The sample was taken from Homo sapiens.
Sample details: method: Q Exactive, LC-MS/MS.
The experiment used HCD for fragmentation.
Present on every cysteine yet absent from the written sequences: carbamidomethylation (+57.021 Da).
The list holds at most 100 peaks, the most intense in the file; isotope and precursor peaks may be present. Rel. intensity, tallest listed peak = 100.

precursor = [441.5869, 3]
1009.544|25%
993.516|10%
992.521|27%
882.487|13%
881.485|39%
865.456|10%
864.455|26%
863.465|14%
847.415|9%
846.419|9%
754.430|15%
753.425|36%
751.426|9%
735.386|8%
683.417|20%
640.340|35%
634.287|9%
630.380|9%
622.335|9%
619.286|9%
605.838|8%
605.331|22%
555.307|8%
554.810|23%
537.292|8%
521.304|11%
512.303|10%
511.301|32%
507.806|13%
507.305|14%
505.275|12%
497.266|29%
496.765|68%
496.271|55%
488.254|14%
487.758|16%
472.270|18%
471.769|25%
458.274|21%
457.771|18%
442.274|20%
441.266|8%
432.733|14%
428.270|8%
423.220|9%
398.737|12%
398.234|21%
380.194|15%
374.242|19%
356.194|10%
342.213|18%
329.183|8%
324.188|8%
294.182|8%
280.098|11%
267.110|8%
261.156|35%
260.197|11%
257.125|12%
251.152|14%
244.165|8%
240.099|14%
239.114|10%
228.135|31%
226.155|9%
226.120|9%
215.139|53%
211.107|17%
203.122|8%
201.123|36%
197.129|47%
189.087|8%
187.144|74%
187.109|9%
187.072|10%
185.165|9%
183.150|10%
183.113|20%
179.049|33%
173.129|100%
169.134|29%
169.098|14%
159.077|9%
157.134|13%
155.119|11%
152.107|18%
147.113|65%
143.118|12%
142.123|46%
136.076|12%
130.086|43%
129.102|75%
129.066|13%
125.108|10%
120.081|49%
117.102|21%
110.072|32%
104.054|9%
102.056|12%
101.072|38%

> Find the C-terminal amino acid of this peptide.
Residue: lysine (K).

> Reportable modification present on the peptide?
No, none to report.

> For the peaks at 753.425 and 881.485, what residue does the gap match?
A gap of 128.060 fits glutamine (Q), residue mass 128.059.

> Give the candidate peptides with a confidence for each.
LTVQQIEHLNK
Confidence: firm

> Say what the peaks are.
y1 +K	147.11
y2 +N	261.16
y3 +L	374.24
y4 +H	511.30
y5 +E	640.34
y6 +I	753.43
y7 +Q	881.49
y8 +Q	1009.54
y8^2+	505.28
y9^2+ +V	554.81
y10^2+ +T	605.33
b2 +LT	215.14
y1-H2O	129.10
y1-NH3	130.09
y5-H2O	622.34
y7-H2O	863.47
y7-NH3	864.46
y7-NH3^2+	432.73
y8-NH3	992.52
y8-H2O^2+	496.27
y8-NH3^2+	496.77
b2-H2O	197.13
a2	187.14
int(TV-CO)	173.13
int(TV-H2O)	183.11
int(TV)	201.12
int(VQ)	228.14
int(EH-CO)	239.11
int(HL)	251.15
int(QQ)	257.13
int(EH)	267.11
int(TVQ)	329.18
int(VQQ)	356.19
int(IEH)	380.19
imm(Q)	101.07
imm(E)	102.06
imm(H)	110.07
y8-NH3^2+ M+1	497.27
y4 M+1	512.30
y9^2+ M+1	555.31
y10^2+ M+1	605.84
y6 M+1	754.43
y7-NH3 M+1	865.46
y7 M+1	882.49
y8-NH3 M+1	993.52

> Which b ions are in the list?
b2.

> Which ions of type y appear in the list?
y1, y2, y3, y4, y5, y6, y7, y8, y9 and y10.

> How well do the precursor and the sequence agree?
Theoretical m/z = 441.5857, thus error = +2.6 ppm.